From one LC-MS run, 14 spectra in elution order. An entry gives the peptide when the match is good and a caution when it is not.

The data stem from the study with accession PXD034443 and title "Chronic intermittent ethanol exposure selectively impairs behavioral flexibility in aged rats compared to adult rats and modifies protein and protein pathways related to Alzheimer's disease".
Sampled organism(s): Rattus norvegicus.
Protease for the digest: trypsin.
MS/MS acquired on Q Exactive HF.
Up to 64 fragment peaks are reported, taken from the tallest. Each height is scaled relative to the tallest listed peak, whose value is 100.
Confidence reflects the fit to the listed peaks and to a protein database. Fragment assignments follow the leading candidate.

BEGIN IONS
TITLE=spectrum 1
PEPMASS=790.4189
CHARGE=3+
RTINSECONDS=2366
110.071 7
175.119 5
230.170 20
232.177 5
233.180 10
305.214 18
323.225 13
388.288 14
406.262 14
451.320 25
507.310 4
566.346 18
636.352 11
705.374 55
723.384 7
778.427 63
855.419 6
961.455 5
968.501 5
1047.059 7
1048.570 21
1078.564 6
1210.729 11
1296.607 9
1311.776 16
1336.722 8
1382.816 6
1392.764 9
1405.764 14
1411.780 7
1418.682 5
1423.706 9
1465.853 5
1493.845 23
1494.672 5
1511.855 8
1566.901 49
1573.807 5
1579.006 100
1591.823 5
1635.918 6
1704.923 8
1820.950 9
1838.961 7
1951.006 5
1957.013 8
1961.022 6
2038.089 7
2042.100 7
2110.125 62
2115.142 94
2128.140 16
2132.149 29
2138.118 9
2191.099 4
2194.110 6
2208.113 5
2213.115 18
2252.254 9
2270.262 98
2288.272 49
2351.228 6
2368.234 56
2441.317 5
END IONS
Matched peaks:
m/z 451.320: y_1
m/z 566.346: y_2
m/z 778.427: y_4
m/z 1210.729: y_5
m/z 1311.776: y_6
m/z 1382.816: y_7
m/z 1566.901: y_9
m/z 406.262: b_1
m/z 507.310: b_2
m/z 636.352: b_3
m/z 1591.823: b_9
m/z 1635.918: y_10-H3PO4
m/z 705.374: b_4-H3PO4
m/z 1493.845: b_9-H3PO4
m/z 1573.807: b_9-H2O
m/z 1820.950: b_12-H3PO4
m/z 305.214: intact tag
Putative peptide: (tmtpro)-TTES(ph)PSATK(tmtpro)PDDK(tmtpro)
ID confidence: moderate
Lower-ranked matches: (tmtpro)-TTESPS(ph)ATK(tmtpro)PDDK(tmtpro) (very low)
The fragments leave the site open.
Organism: Rattus norvegicus
Measured neutral mass: 2368.235 Da

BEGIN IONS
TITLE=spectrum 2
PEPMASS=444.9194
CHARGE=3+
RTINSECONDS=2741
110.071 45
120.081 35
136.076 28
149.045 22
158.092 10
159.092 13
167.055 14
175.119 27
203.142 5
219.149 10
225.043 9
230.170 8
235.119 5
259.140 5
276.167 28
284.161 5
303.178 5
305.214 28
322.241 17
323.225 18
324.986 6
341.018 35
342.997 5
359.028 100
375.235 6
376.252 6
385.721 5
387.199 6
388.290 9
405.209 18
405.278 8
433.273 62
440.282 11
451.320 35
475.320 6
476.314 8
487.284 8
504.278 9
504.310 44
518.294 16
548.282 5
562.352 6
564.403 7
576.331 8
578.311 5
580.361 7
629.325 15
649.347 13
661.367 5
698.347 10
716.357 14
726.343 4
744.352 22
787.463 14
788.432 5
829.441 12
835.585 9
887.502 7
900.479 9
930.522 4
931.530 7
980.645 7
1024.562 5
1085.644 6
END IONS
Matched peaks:
m/z 175.119: y_1
m/z 276.167: y_2
m/z 405.209: y_3
m/z 518.294: y_4
m/z 629.325: y_5
m/z 716.357: y_6
m/z 829.441: y_7
m/z 900.479: y_8
m/z 433.273: b_1
m/z 504.310: b_2
m/z 158.092: y_1-NH3
m/z 259.140: y_2-NH3
m/z 387.199: y_3-H2O
m/z 698.347: y_6-H2O
m/z 487.284: b_2-NH3
m/z 405.278: a_1
m/z 476.314: a_2
m/z 305.214: intact tag
Putative peptide: (tmtpro)-QALSE(-h2o)IETR
ID confidence: low
Lower-ranked matches: (tmtpro)-QALS(-h2o)EIETR (very low)
The fragments leave the site open.
Organism: Rattus norvegicus
Measured neutral mass: 1331.736 Da

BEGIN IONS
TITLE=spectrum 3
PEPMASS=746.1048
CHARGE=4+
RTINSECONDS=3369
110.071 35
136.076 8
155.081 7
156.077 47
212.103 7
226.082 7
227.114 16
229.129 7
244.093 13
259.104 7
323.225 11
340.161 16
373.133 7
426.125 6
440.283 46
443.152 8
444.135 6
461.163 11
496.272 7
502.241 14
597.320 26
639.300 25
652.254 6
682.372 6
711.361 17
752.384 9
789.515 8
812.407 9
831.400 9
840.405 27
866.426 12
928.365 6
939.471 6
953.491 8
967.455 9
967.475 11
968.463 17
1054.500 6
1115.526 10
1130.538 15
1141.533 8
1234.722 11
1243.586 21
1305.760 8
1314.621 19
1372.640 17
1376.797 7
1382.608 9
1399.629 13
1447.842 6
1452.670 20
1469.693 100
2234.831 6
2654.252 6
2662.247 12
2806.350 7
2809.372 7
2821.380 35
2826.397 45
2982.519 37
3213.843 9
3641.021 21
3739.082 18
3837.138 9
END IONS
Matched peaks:
m/z 156.077: y_1
m/z 227.114: y_2
m/z 502.241: y_4
m/z 639.300: y_5
m/z 752.384: y_6
m/z 866.426: y_7
m/z 967.475: y_8
m/z 1130.538: y_9
m/z 1372.640: y_12
m/z 1469.693: y_13
m/z 1399.629: b_10
m/z 1452.670: y_13-NH3
m/z 1382.608: b_10-NH3
m/z 212.103: internal PGG
m/z 259.104: internal GNS
m/z 340.161: internal PGGQ
m/z 373.133: internal ENE
m/z 110.071: immonium H
m/z 136.076: immonium Y
Putative peptide: (tmtpro)-SGNSDVYENEIPGGQYTNLHFQAH
ID confidence: high
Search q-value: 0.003
Organism: Rattus norvegicus
Measured neutral mass: 2980.390 Da
Termini: one end was not made by the enzyme
Order not shown by the fragments: S1-E10, G13-Q15, F21-Q22

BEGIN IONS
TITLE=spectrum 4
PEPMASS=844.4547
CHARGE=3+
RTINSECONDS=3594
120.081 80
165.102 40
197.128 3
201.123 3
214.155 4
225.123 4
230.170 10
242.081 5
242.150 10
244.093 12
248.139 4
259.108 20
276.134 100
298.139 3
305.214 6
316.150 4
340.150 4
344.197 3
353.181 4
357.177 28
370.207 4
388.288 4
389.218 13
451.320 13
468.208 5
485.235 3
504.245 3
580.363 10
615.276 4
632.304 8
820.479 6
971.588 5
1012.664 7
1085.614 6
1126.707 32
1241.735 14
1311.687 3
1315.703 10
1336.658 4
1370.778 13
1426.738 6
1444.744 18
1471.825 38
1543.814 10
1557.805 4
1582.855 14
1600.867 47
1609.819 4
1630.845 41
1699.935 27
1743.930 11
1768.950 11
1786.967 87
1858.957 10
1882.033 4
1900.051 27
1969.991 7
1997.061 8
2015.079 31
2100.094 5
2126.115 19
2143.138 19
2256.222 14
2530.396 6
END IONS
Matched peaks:
m/z 451.320: y_1
m/z 580.363: y_2
m/z 1012.664: y_3
m/z 1126.707: y_4
m/z 1241.735: y_5
m/z 1370.778: y_6
m/z 1471.825: y_7
m/z 1600.867: y_8
m/z 1699.935: y_9
m/z 1786.967: y_10
m/z 1900.051: y_11
m/z 2015.079: y_12
m/z 2143.138: y_13
m/z 2256.222: y_14
m/z 276.134: b_2
m/z 389.218: b_3
m/z 632.304: b_5
m/z 1582.855: y_8-H2O
m/z 1768.950: y_10-H2O
m/z 1882.033: y_11-H2O
m/z 1997.061: y_12-H2O
m/z 2126.115: y_13-NH3
m/z 259.108: b_2-NH3
m/z 615.276: b_5-NH3
m/z 248.139: a_2
m/z 201.123: internal IS
m/z 214.155: internal QI-CO
m/z 242.150: internal QI
m/z 244.093: internal QD
m/z 298.139: internal DIS-H2O
m/z 316.150: internal DIS
m/z 357.177: internal IQD
m/z 370.207: internal QIQ
m/z 485.235: internal QIQD
m/z 120.081: immonium F
m/z 305.214: intact tag
Putative peptide: FQIQDISVETEDNK(tmtpro)EK(tmtpro)
ID confidence: very high
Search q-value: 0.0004
Measured neutral mass: 2530.342 Da
Order not shown by the fragments: F1-Q2

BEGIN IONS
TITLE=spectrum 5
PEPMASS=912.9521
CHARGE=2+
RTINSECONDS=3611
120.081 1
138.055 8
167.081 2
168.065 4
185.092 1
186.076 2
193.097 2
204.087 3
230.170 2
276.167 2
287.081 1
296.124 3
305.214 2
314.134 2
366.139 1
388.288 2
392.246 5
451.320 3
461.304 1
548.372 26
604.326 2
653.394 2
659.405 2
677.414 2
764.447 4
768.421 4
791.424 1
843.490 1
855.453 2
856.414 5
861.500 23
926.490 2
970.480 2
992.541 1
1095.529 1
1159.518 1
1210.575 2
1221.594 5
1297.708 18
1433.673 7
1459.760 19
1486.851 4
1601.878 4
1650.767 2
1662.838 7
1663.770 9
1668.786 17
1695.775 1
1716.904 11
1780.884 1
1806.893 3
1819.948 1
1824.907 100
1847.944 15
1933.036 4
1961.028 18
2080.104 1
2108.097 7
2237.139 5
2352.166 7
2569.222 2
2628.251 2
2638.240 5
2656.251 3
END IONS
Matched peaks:
m/z 276.167: y_2
m/z 1221.594: y_10
m/z 1433.673: y_12
m/z 392.246: b_1
m/z 604.326: b_3
m/z 1095.529: b_7
m/z 1210.575: b_8
m/z 1650.767: b_12
m/z 461.304: a_2
m/z 120.081: immonium F
m/z 305.214: intact tag
Putative peptide: (tmtpro)-SPDFTNEN(deam)PLETR
ID confidence: low
Measured neutral mass: 1823.890 Da

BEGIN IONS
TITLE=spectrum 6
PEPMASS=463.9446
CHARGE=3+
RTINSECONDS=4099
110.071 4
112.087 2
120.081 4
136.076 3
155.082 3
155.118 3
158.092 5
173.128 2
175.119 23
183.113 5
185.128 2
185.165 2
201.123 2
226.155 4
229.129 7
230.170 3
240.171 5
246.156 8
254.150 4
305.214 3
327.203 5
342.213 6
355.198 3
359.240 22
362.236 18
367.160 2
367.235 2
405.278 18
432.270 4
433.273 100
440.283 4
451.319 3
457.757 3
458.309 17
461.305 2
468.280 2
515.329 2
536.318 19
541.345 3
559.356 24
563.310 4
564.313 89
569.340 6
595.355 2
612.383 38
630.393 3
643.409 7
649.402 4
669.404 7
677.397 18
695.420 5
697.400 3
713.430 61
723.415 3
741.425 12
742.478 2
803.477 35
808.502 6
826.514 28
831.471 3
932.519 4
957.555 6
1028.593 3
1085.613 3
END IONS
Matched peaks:
m/z 175.119: y_1
m/z 246.156: y_2
m/z 359.240: y_3
m/z 458.309: y_4
m/z 559.356: y_5
m/z 630.393: y_6
m/z 713.430: y_7
m/z 826.514: y_8
m/z 957.555: y_9
m/z 1028.593: y_10
m/z 362.236: b_1
m/z 433.273: b_2
m/z 564.313: b_3
m/z 677.397: b_4
m/z 831.471: b_6
m/z 932.519: b_7
m/z 158.092: y_1-NH3
m/z 229.129: y_2-NH3
m/z 342.213: y_3-NH3
m/z 541.345: y_5-H2O
m/z 612.383: y_6-H2O
m/z 695.420: y_7-H2O
m/z 808.502: y_8-H2O
m/z 405.278: a_2
m/z 536.318: a_3
m/z 649.402: a_4
m/z 803.477: a_6
m/z 155.082: internal T(-h2o)A
m/z 173.128: internal TV-CO
m/z 183.113: internal TV-H2O
m/z 185.128: internal LA
m/z 201.123: internal TV
m/z 355.198: internal T(-h2o)ATV
m/z 112.087: immonium R-NH3
m/z 305.214: intact tag
Putative peptide: (tmtpro)-GAMLT(-h2o)ATVLAR
ID confidence: low
Lower-ranked matches: (tmtpro)-GAMLTAT(-h2o)VLAR (very low)
The fragments leave the site open.
Measured neutral mass: 1388.812 Da

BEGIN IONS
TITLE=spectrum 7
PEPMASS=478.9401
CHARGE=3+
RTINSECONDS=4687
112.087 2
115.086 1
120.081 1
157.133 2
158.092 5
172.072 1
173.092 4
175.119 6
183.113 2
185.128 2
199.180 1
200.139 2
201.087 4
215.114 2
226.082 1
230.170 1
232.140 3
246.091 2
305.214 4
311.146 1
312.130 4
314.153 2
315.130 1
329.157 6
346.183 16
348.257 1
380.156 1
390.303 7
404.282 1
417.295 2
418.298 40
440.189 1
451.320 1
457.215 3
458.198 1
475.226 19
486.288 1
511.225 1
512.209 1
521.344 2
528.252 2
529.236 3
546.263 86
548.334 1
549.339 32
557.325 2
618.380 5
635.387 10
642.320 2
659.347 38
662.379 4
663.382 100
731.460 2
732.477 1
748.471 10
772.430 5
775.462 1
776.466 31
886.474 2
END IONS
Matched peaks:
m/z 175.119: y_1
m/z 232.140: y_2
m/z 346.183: y_3
m/z 475.226: y_4
m/z 546.263: y_5
m/z 659.347: y_6
m/z 772.430: y_7
m/z 886.474: y_8
m/z 418.298: b_1
m/z 549.339: b_2
m/z 663.382: b_3
m/z 776.466: b_4
m/z 158.092: y_1-NH3
m/z 215.114: y_2-NH3
m/z 329.157: y_3-NH3
m/z 457.215: y_4-H2O
m/z 458.198: y_4-NH3
m/z 528.252: y_5-H2O
m/z 529.236: y_5-NH3
m/z 642.320: y_6-NH3
m/z 390.303: a_1
m/z 521.344: a_2
m/z 635.387: a_3
m/z 748.471: a_4
m/z 157.133: internal LA-CO
m/z 172.072: internal NG
m/z 173.092: internal AE-CO
m/z 185.128: internal LA
m/z 201.087: internal AE
m/z 246.091: internal MN
m/z 315.130: internal AEN
m/z 112.087: immonium R-NH3
m/z 305.214: intact tag
Putative peptide: (tmtpro)-LMNLLAENGR
ID confidence: very high
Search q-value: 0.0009
Measured neutral mass: 1433.798 Da
Termini: one end was not made by the enzyme
Order not shown by the fragments: none

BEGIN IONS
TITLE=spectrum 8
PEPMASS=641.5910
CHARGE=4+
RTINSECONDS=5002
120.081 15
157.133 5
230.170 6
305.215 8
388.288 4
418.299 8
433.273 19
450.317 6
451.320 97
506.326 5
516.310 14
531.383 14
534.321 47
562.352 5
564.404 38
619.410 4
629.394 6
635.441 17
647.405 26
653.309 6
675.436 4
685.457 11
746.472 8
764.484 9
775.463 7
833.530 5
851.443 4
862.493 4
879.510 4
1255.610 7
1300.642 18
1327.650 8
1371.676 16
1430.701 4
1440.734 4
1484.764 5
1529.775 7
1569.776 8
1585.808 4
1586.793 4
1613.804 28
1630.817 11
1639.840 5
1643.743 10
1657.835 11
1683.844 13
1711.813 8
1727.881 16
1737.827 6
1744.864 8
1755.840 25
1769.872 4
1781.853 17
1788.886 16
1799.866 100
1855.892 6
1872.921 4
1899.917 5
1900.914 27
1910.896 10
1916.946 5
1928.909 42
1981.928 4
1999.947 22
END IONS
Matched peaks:
m/z 451.320: y_1
m/z 564.404: y_2
m/z 635.441: y_3
m/z 764.484: y_4
m/z 879.510: y_5
m/z 1430.701: y_10
m/z 1529.775: y_11
m/z 1630.817: y_12
m/z 1788.886: y_14
m/z 1916.946: y_15
m/z 433.273: b_1
m/z 534.321: b_2
m/z 647.405: b_3
m/z 775.463: b_4
m/z 862.493: b_5
m/z 1300.642: b_9
m/z 1371.676: b_10
m/z 1484.764: b_11
m/z 1613.804: b_12
m/z 1799.866: b_14
m/z 1928.909: b_15
m/z 1999.947: b_16
m/z 746.472: y_4-H2O
m/z 1683.844: y_13-H2O
m/z 1899.917: y_15-NH3
m/z 516.310: b_2-H2O
m/z 629.394: b_3-H2O
m/z 1781.853: b_14-H2O
m/z 1910.896: b_15-H2O
m/z 1981.928: b_16-H2O
m/z 506.326: a_2
m/z 619.410: a_3
m/z 1585.808: a_12
m/z 1900.914: a_15
m/z 305.215: intact tag
Putative peptide: (tmtpro)-QTLQSATVEAIEADEAIK(tmtpro) and a calcium ion in place of two protons (+37.947 Da), position not fixed by the fragments
ID confidence: high
Organism: Rattus norvegicus
Measured neutral mass: 2562.335 Da

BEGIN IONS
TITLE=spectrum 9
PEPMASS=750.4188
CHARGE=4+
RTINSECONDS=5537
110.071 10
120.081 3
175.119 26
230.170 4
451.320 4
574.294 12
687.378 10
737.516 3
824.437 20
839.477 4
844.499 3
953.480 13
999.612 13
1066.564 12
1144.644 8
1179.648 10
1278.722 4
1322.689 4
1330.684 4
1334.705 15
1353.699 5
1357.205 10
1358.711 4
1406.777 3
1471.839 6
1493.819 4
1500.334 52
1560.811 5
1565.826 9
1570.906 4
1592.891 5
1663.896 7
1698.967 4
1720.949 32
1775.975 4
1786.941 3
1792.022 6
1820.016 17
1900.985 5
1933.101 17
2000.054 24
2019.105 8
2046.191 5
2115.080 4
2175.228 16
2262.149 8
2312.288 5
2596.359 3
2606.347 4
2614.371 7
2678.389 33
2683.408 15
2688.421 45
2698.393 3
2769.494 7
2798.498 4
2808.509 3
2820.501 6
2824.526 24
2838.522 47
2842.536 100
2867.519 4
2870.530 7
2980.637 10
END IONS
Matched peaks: none made
Putative peptide: no confident match
Measured neutral mass: 2997.646 Da

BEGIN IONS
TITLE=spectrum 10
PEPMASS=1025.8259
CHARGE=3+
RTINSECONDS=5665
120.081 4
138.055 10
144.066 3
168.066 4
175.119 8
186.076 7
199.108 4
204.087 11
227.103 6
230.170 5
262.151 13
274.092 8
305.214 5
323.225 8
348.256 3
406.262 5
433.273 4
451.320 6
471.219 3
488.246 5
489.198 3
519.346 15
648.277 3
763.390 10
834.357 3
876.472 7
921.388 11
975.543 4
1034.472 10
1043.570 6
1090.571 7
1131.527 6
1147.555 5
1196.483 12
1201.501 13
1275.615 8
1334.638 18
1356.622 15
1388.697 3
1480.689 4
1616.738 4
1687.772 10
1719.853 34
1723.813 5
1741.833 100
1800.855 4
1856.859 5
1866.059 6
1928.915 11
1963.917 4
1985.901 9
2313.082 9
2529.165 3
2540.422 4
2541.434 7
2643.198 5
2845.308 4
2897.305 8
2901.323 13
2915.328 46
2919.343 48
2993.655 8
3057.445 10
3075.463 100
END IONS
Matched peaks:
m/z 175.119: y_1
m/z 262.151: y_2
m/z 488.246: y_4
m/z 648.277: y_5
m/z 834.357: y_6
m/z 921.388: y_7
m/z 1034.472: y_8
m/z 1147.555: y_9
m/z 1275.615: y_10
m/z 1388.697: y_11
m/z 1719.853: y_14
m/z 1856.859: y_15
m/z 1985.901: y_16
m/z 2313.082: y_19
m/z 2529.165: y_21
m/z 2643.198: y_22
m/z 433.273: b_1
m/z 763.390: b_4
m/z 876.472: b_5
m/z 975.543: b_6
m/z 1090.571: b_7
m/z 1356.622: b_9
m/z 1616.738: b_11
m/z 1687.772: b_12
m/z 1800.855: b_13
m/z 1928.915: b_14
m/z 471.219: y_4-NH3
m/z 3075.463: p
m/z 305.214: intact tag
Putative peptide: (tmtpro)-QNTDIVDEDPYAIQIISWC(cam)PESR + a sodium ion in place of a proton (+21.982 Da) (site open)
ID confidence: high
Organism: Rattus norvegicus
Measured neutral mass: 3074.456 Da

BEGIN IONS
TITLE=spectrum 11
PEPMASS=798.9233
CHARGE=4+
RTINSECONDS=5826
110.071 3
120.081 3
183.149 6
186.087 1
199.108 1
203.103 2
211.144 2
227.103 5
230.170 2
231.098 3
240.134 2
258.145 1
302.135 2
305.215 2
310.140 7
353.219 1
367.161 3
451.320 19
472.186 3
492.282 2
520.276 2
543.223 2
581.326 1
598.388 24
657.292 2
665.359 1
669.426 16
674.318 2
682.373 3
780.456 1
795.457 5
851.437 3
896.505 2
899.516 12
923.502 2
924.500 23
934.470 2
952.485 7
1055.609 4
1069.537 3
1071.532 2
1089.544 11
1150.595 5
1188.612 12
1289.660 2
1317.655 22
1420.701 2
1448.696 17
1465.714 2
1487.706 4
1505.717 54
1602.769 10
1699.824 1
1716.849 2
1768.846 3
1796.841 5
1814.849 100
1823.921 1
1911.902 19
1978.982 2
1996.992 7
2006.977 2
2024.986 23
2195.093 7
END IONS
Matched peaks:
m/z 451.320: y_1
m/z 598.388: y_2
m/z 669.426: y_3
m/z 899.516: y_5
m/z 1055.609: y_7
m/z 665.359: b_3
m/z 851.437: b_4
m/z 952.485: b_5
m/z 1089.544: b_6
m/z 1188.612: b_7
m/z 1317.655: b_8
m/z 1448.696: b_9
m/z 1505.717: b_10
m/z 1602.769: b_11
m/z 1699.824: b_12
m/z 1814.849: b_13
m/z 1911.902: b_14
m/z 2024.986: b_15
m/z 1069.537: b_16++
m/z 2195.093: b_17
m/z 780.456: y_4-H2O
m/z 1071.532: b_6-H2O
m/z 1487.706: b_10-H2O
m/z 1796.841: b_13-H2O
m/z 2006.977: b_15-H2O
m/z 1289.660: a_8
m/z 1420.701: a_9
m/z 1996.992: a_15
m/z 183.149: internal PI-CO
m/z 203.103: internal TE-CO
m/z 211.144: internal PI
m/z 231.098: internal TE
m/z 240.134: internal GVT-H2O
m/z 258.145: internal GVT
m/z 302.135: internal TEA
m/z 310.140: internal PPD
m/z 367.161: internal GPPD
m/z 520.276: internal PPDPI
m/z 110.071: immonium H
m/z 120.081: immonium F
m/z 305.215: intact tag
Putative peptide: (tmtpro)-SSWWTHVEMGPPDPILGVTEAFK(tmtpro)
ID confidence: very high
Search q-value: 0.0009
Measured neutral mass: 3191.664 Da
Termini: one end was not made by the enzyme
Order not shown by the fragments: S1-W3, T19-E20

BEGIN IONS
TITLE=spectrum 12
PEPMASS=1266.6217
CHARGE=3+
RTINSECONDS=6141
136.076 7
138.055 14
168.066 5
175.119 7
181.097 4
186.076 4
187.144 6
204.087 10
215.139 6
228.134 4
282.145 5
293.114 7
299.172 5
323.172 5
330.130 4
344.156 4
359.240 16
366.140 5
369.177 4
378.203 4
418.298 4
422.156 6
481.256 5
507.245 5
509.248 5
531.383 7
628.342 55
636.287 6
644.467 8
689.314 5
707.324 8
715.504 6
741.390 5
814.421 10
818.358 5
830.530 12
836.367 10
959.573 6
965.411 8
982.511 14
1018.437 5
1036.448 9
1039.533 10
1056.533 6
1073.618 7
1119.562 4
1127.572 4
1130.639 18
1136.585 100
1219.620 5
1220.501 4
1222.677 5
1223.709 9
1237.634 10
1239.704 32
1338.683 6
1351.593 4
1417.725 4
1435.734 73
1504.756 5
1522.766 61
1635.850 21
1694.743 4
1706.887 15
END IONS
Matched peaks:
m/z 175.119: y_1
m/z 359.240: y_3
m/z 628.342: y_6
m/z 814.421: y_7
m/z 982.511: y_9
m/z 1039.533: y_10
m/z 1136.585: y_11
m/z 1237.634: y_12
m/z 1338.683: y_13
m/z 1435.734: y_14
m/z 1522.766: y_15
m/z 1635.850: y_16
m/z 1706.887: y_17
m/z 215.139: b_2
m/z 378.203: b_3
m/z 507.245: b_4
m/z 636.287: b_5
m/z 707.324: b_6
m/z 836.367: b_7
m/z 965.411: b_8
m/z 1036.448: b_9
m/z 1351.593: b_12
m/z 1694.743: b_15
m/z 1119.562: y_11-NH3
m/z 1219.620: y_12-H2O
m/z 1417.725: y_14-H2O
m/z 1504.756: y_15-H2O
m/z 689.314: b_6-H2O
m/z 818.358: b_7-H2O
m/z 1018.437: b_9-H2O
m/z 1220.501: b_11-H2O
m/z 187.144: a_2
m/z 228.134: internal QV
m/z 293.114: internal YE
m/z 299.172: internal QVA
m/z 323.172: internal PGPA
m/z 330.130: internal EEA
m/z 344.156: internal SQQ
m/z 422.156: internal YEE
m/z 509.248: internal PGPAW
m/z 136.076: immonium Y
Putative peptide: TLYEEAEEASDISQQVANLAISPTTPGPAWPGDALR
ID confidence: very high
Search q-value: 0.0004
Organism: Rattus norvegicus
Measured neutral mass: 3796.843 Da
Order not shown by the fragments: T1-L2, S10-I12, S13-Q15, V16-L19, P28-A29, P31-D33, A34-L35

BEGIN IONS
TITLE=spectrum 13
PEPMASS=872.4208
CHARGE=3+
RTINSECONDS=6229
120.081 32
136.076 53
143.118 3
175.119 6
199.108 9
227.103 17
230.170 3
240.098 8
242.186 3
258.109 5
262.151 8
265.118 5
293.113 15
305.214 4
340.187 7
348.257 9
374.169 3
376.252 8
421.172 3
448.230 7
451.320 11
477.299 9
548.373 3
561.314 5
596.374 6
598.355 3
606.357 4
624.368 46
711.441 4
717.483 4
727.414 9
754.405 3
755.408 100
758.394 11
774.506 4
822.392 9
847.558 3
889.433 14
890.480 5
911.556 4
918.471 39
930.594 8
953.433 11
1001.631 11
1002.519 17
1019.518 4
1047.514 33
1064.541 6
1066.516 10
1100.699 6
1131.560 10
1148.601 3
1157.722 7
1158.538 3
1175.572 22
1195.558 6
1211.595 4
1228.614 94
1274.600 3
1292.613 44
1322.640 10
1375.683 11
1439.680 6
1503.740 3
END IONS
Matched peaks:
m/z 175.119: y_1
m/z 262.151: y_2
m/z 448.230: y_3
m/z 561.314: y_4
m/z 822.392: y_6
m/z 953.433: y_7
m/z 1066.516: y_8
m/z 1195.558: y_9
m/z 1292.613: y_10
m/z 1439.680: y_11
m/z 376.252: b_1
m/z 477.299: b_2
m/z 624.368: b_3
m/z 755.408: b_4
m/z 918.471: b_5
m/z 1047.514: b_6
m/z 1175.572: b_7
m/z 1322.640: b_8
m/z 758.394: y_6-CH4SO
m/z 889.433: y_7-CH4SO
m/z 1002.519: y_8-CH4SO
m/z 1131.560: y_9-CH4SO
m/z 1228.614: y_10-CH4SO
m/z 1274.600: y_10-H2O
m/z 1375.683: y_11-CH4SO
m/z 1503.740: y_12-CH4SO
m/z 606.357: b_3-H2O
m/z 1158.538: b_7-NH3
m/z 348.257: a_1
m/z 596.374: a_3
m/z 727.414: a_4
m/z 890.480: a_5
m/z 1019.518: a_6
m/z 199.108: internal PE-CO
m/z 227.103: internal PE
m/z 240.098: internal EQ-H2O
m/z 258.109: internal EQ
m/z 265.118: internal YE-CO
m/z 293.113: internal YE
m/z 340.187: internal PEL
m/z 374.169: internal FPE
m/z 421.172: internal YEQ
m/z 120.081: immonium F
m/z 136.076: immonium Y
m/z 305.214: intact tag
Putative peptide: (tmtpro)-ATFMYEQFPELMNM(ox)LWSR with an M+1 precursor
ID confidence: high
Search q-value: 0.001
Measured neutral mass: 2614.241 Da (M+1 peak)
Order not shown by the fragments: N13-M14

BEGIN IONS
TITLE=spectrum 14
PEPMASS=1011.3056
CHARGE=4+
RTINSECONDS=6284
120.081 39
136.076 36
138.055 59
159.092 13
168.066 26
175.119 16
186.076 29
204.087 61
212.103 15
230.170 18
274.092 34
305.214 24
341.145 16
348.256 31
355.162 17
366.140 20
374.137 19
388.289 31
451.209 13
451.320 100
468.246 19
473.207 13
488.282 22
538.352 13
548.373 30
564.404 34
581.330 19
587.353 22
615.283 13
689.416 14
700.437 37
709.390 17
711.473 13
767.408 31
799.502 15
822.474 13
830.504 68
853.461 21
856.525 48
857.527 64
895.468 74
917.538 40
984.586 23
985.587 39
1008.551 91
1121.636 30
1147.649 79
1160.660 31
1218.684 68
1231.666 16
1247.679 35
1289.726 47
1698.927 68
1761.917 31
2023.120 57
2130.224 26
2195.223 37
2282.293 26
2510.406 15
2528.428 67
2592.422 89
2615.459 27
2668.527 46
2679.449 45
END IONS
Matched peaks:
m/z 175.119: y_1
m/z 488.282: y_4
m/z 587.353: y_5
m/z 700.437: y_6
m/z 799.502: y_7
m/z 856.525: y_8
m/z 984.586: y_9
m/z 1147.649: y_10
m/z 1218.684: y_11
m/z 1289.726: y_12
m/z 1761.917: y_16
m/z 1247.679: y_20++
m/z 767.408: b_6
m/z 895.468: b_7
m/z 1008.551: b_8
m/z 1121.636: b_9
m/z 2130.224: y_17-CH4SO
m/z 355.162: internal PQE
m/z 374.137: internal PEM(ox)
m/z 468.246: internal PQEL
m/z 473.207: internal PEM(ox)V
m/z 581.330: internal PQELL
m/z 615.283: internal PEM(ox)VAA
m/z 709.390: internal PQELLQ
m/z 830.504: internal PNSVK(tmtpro)
m/z 136.076: immonium Y
m/z 159.092: immonium W
m/z 305.214: intact tag
Putative peptide: WPQELLQLLGSVSPNSVK(tmtpro)PEM(ox)VAAYQGVLVELAR
ID confidence: moderate
Lower-ranked matches: WPQELLQLLGSVSPNSVK(tmtpro)P(ox)EMVAAYQGVLVELAR (very low)
The fragments leave the site open.
Organism: Rattus norvegicus
Measured neutral mass: 4041.193 Da